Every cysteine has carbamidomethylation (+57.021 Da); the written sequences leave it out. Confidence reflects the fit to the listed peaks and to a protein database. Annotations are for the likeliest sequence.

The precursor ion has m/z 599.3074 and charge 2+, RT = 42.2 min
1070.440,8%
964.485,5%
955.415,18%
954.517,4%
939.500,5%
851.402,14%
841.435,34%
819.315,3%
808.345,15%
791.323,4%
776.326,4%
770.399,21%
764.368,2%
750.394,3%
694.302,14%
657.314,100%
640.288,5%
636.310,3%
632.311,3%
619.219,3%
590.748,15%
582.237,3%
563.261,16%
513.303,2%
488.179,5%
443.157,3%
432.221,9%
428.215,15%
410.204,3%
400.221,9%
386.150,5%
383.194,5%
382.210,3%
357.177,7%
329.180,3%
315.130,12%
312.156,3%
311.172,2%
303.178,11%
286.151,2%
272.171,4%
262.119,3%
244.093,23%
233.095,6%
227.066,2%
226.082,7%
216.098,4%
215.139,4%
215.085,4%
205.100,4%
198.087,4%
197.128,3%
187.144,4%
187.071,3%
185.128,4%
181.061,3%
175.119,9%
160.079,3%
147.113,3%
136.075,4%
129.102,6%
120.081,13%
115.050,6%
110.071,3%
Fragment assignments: 115.05 b2+; 175.12 y1+; 185.13 internal IA; 187.07 internal GE; 216.10 a3+; 226.08 b3-H2O+; 244.09 b3+; 272.17 y2+; 329.18 a4+; 357.18 b4+; 386.15 internal PCQ; 400.22 a5+; 410.20 b5-H2O+; 428.22 b5+; 640.29 y5-NH3+; 657.31 y5+; 770.40 y6+; 841.44 y7+; 954.52 y8+
Top hit: GGEIAIPCQPR [almost certain]
Formula: C50H84N16O16S
Calculated mass: 1196.5972 Da
Error: +2.5 ppm
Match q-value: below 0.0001
Source protein: Contactin-2 (CNTN2, A0A6J2EL89)
Location: 433-443
Organism: Zalophus californianus
Measured neutral mass: 1196.600 Da
Stretches of unproven order: P7-Q9
Probably co-isolated: QDFNMMEQR, 2+, precursor 599.75. Ions: 303.18 y2+; 432.22 y3+; 563.26 y4+; 694.30 y5+; 808.35 y6+; 955.42 y7+; 1070.44 y8+

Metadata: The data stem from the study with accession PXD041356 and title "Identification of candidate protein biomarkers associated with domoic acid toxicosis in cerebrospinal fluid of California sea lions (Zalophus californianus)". This one is from Zalophus californianus. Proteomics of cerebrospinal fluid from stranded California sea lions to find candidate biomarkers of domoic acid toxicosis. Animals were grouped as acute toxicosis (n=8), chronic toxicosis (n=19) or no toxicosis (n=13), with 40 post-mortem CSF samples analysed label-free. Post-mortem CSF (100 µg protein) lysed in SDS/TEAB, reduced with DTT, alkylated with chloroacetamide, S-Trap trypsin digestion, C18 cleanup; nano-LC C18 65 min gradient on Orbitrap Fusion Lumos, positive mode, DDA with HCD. Protease: trypsin. The mass spectrometer was Orbitrap Fusion Lumos.